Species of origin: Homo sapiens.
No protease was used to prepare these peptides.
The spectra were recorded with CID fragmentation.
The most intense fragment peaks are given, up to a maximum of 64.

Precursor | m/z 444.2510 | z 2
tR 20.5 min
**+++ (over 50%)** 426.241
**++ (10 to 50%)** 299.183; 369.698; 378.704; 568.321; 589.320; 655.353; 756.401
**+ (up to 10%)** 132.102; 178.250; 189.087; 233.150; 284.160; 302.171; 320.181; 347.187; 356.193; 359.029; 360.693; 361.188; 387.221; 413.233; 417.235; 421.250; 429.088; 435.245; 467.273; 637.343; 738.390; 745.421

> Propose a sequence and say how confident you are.
  AARPATSTL [0.99]

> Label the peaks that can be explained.
- b8-H2O 2+, 369.698
- b8, 756.401
- b8 2+, 378.704
- b6, 568.321
- y6, 589.320
- b3, 299.183
- b7, 655.353
- precursor-H2O 2+, 435.245
- y2, 233.150
- b5, 467.273
- y3, 320.181
- b8-H2O, 738.390
- b7-H2O, 637.343
- y1, 132.102
- y3-H2O, 302.171
- internal-TS, 189.087
- y7, 745.421

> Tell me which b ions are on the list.
b3, b5, b6, b7 and b8.

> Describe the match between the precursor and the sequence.
The deviation from the calculated m/z of 444.2509 is +0.2 ppm.